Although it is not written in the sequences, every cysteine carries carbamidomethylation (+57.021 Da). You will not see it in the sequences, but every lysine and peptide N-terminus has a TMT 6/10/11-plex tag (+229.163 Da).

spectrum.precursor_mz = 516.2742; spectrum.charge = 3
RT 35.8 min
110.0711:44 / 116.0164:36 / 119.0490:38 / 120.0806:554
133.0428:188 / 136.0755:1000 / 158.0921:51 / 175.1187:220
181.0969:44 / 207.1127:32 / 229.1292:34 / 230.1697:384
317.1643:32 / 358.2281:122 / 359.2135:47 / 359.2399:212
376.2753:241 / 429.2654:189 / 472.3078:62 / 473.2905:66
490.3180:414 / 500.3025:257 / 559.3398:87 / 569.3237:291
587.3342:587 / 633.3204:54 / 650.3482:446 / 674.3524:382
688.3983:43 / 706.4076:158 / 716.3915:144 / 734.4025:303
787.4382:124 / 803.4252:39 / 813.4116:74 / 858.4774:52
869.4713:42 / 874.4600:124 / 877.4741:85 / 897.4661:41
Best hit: QAASFYCNK, 0.99
Modifications: only the fixed ones; Formula: C63[13C]8H109N15[15N]2O19S; Theoretical neutral mass: 1545.8015 Da; Matched intensity: 78%; Bond coverage: 8 of 8; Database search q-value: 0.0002; From protein: 4-hydroxyphenylpyruvate dioxygenase (Hpd, P49429); Observed mass: 1545.801 Da; Residues whose order the peaks leave open: none
Matched peaks:
120.0806,imm F
133.0428,imm C(cam)
136.0755,imm Y
230.1697,intact tag
317.1643,y3-17^2
358.2281,b1
376.2753,y1
429.2654,b2
472.3078,a3
473.2905,y2-17
490.3180,y2
500.3025,b3
559.3398,a4
569.3237,b4-18
587.3342,b4
633.3204,y3-17
650.3482,y3
706.4076,a5
716.3915,b5-18
734.4025,b5
813.4116,y4
869.4713,a6
897.4661,b6

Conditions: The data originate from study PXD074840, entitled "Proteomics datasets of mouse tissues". Source species: Mus musculus. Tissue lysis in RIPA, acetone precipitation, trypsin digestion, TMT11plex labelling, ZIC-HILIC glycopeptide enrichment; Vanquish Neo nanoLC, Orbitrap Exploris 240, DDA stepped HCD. Proteins were cut into peptides with trypsin. Run on Orbitrap Exploris 240, fragmented with HCD.